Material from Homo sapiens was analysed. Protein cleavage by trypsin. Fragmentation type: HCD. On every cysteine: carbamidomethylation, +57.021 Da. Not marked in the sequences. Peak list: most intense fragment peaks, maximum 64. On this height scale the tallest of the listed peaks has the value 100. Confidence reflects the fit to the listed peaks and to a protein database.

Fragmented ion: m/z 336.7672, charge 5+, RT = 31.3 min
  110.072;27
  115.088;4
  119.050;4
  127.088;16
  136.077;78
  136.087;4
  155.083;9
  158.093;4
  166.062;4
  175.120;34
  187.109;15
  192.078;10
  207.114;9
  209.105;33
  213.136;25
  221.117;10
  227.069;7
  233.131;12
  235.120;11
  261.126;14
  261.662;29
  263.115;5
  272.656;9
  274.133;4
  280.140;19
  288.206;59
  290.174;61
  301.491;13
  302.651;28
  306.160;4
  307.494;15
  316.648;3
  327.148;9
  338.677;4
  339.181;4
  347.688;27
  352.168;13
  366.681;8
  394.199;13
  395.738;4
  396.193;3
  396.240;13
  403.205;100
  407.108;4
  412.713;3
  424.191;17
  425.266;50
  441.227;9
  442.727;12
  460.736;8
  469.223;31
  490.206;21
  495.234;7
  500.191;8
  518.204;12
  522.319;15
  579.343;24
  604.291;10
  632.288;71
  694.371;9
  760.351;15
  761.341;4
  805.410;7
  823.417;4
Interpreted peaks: y1 at 175.120, y2 at 288.206, y3 at 425.266, y3++ at 213.136, y4 at 522.319, y4++ at 261.662, y5 at 579.343, y5++ at 290.174, y6 at 694.371, y6++ at 347.688, y7 at 823.417, y8++ at 460.736, y8+++ at 307.494, b2 at 209.105, b3 at 306.160, b4 at 469.223, b5 at 632.288, b5++ at 316.648, b6++ at 352.168, b7 at 760.351, y1-NH3 at 158.093, y7-H2O at 805.410, y7-H2O++ at 403.205, a4 at 441.227, a5 at 604.291, internal-GP-CO at 127.088, internal-GP at 155.083, internal-PY-CO at 233.131, internal-HP at 235.120, internal-PY at 261.126, internal-PYY at 424.191, imm H at 110.072, imm Y at 136.077
Candidate sequences:
#1 AHPYYAGPEDGPHLR, high, 99%
Mods: none
Monoisotopic mass: 1678.7852 Da
Share of listed intensity explained: 76%
Bond coverage: 13 of 14
Protein's organism: Homo sapiens
Observed mass: 1678.800 Da
Residues whose order the peaks leave open: A1-H2